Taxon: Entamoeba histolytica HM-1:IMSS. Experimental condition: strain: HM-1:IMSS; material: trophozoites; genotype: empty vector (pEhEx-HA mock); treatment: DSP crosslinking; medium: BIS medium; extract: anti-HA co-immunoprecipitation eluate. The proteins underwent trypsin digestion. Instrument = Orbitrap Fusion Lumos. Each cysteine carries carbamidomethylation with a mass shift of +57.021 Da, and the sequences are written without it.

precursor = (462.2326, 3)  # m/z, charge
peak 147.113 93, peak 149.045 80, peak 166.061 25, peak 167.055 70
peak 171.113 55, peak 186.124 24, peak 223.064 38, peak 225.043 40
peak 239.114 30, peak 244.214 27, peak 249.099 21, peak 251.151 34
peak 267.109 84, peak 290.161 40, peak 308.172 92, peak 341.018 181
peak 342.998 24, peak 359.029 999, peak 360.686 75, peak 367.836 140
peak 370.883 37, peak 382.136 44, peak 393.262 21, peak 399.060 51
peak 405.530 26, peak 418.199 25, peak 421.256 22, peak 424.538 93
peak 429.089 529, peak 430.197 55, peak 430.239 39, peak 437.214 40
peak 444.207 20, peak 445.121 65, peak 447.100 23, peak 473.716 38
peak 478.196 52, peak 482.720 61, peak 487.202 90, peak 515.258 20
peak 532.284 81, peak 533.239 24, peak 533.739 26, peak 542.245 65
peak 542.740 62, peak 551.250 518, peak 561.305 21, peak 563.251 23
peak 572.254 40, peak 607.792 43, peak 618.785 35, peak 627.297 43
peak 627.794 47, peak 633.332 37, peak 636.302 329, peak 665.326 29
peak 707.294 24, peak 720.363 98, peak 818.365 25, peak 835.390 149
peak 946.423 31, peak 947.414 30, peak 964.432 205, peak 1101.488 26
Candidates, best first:
1. LGIHEDSTNRDK (prob. 0.99)
Mods: none
Theoretical neutral mass: 1383.6743 Da
Mass error: +1.2 ppm
Cleavages seen: 9 of 11
Ions assigned: {"y1": 147.113, "b2": 171.113, "GIH internal": 308.172, "y6^2": 360.686, "y9^3": 367.836, "HED internal": 382.136, "a4": 393.262, "y10^3": 405.530, "y7^2": 418.199, "b4": 421.256, "y11^3": 424.538, "GIHE internal": 437.214, "y8-H2O^2": 473.716, "y8^2": 482.720, "y4-NH3": 515.258, "y4": 532.284, "y9-H2O^2": 542.245, "y9-NH3^2": 542.740, "y9^2": 551.250, "y10^2": 607.792, "y11-H2O^2": 627.297, "y11-NH3^2": 627.794, "y5": 633.332, "y11^2": 636.302, "b6": 665.326, "y6": 720.363, "y7-NH3": 818.365, "y7": 835.390, "y8-H2O": 946.423, "y8-NH3": 947.414, "y8": 964.432, "y9": 1101.488}